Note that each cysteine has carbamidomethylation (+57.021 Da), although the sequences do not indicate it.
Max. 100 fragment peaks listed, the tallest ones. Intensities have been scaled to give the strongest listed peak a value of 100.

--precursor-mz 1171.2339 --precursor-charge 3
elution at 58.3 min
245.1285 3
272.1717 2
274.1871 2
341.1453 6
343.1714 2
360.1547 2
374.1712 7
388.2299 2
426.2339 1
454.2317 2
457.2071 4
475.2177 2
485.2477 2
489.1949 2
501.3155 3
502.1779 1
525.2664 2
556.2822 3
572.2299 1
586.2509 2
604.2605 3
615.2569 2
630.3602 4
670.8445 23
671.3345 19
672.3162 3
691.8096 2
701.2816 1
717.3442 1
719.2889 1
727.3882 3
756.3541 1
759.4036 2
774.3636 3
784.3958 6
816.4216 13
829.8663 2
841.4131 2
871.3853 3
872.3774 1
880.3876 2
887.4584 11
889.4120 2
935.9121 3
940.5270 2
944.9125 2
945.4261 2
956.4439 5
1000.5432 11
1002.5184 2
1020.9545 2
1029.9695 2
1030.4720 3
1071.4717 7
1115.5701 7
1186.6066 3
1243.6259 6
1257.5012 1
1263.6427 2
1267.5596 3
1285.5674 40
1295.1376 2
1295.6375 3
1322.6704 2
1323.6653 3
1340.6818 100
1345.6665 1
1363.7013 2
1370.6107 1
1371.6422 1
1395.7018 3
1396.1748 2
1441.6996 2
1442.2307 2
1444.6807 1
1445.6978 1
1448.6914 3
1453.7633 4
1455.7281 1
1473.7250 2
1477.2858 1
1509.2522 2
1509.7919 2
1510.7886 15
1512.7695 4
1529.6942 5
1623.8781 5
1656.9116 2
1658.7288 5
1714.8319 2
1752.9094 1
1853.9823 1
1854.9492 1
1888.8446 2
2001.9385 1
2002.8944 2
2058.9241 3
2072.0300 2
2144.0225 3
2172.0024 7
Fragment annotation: int PF (245.1285), y2+ (274.1871), int PGAD (341.1453), b3+ (343.1714), int DPF (360.1547), int PFE (374.1712), y3+ (388.2299), int PGADL (454.2317), int PFET (475.2177), b5+ (485.2477), int DPFE (489.1949), y4+ (501.3155), int PGADLA (525.2664), b6+ (556.2822), int PFETE (604.2605), y5+ (630.3602), y13++ (670.8445), b14++ (691.8096), int PFETEL (717.3442), y14++ (727.3882), y6+ (759.4036), b8+ (784.3958), y7+ (816.4216), b16++ (829.8663), b9+ (841.4131), b17-H2O++ (871.3853), b17++ (880.3876), y8+ (887.4584), b18-H2O++ (935.9121), b18++ (944.9125), b10+ (956.4439), y9+ (1000.5432), b20-H2O++ (1020.9545), b20++ (1029.9695), b20++ isotope (1030.4720), b11+ (1071.4717), y10+ (1115.5701), y11+ (1186.6066), y12+ (1243.6259), b13-H2O+ (1267.5596), b13+ (1285.5674), y13-H2O+ (1322.6704), y13-NH3+ (1323.6653), y13+ (1340.6818), y14+ (1453.7633), y15+ (1510.7886), b15+ (1529.6942), y16+ (1623.8781), b16+ (1658.7288), y17+ (1752.9094), y18+ (1853.9823), b20+ (2058.9241), a21+ (2144.0225), b21+ (2172.0024)
Rank 1: RADAAADLGDDVDPFETELGLPGADLAGEELNVR (99%)
PTMs: none
Calculated mass: 3510.6751 Da
Mass error: +1.4 ppm
Matched intensity: 78%
Organism: Frankia alni
Measured neutral mass: 3510.680 Da
Residues whose order the peaks leave open: R1-D3, D7-L8, V12-D13, V33-R34

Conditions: Derived from Frankia alni ACN14a. Experimental condition: strain: ACN14a. The digesting enzyme was trypsin. The mass spectrometer used for acquisition was Q Exactive.